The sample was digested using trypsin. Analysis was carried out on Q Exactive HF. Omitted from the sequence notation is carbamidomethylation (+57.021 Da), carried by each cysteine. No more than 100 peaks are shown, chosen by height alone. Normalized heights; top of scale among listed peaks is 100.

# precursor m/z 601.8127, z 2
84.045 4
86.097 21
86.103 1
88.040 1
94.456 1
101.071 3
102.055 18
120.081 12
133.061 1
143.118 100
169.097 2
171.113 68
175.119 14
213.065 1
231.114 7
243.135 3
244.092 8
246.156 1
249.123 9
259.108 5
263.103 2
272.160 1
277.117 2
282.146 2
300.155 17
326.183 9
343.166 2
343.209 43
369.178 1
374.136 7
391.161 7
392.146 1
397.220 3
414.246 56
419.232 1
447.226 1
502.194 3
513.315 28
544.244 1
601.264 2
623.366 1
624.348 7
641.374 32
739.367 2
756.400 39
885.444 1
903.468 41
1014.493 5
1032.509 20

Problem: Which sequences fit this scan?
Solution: GLEFDQVAPAR (high)

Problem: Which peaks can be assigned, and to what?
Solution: y1 175.119 | y2 246.156 | y3 343.209 | y4 414.246 | y5 513.315 | y6 641.374 | y7 756.400 | y8 903.468 | y9 1032.509 | b2 171.113 | b3 300.155 | b4 447.226 | y3-NH3 326.183 | y4-NH3 397.220 | y6-NH3 624.348 | y7-NH3 739.367 | y9-H2O 1014.493 | b3-H2O 282.146 | b5-H2O 544.244 | a2 143.118 | a3 272.160 | a4 419.232 | AP internal 169.097 | LE internal 243.135 | DQ internal 244.092 | EF-CO internal 249.123 | EF-H2O internal 259.108 | FD internal 263.103 | EF internal 277.117 | EFD-H2O internal 374.136 | FDQ internal 391.161 | EFD internal 392.146 | immonium E-H2O 84.045 | immonium L/I 86.097 | immonium D 88.040 | immonium Q 101.071 | immonium E 102.055 | immonium F 120.081

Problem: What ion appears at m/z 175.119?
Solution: The m/z 175.119 peak is y1, meaning the last residue (R), charge 1+.

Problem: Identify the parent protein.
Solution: Small ribosomal subunit protein uS5 (rpsE, A0A147EWL0, Microbacterium testaceum), residues 203 to 213; the same sequence is also encoded elsewhere (other genes: 1).

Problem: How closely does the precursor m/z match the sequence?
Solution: m/z calculated: 601.8118. Resulting error: +1.4 ppm.

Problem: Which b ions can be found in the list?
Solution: b2, b3 and b4.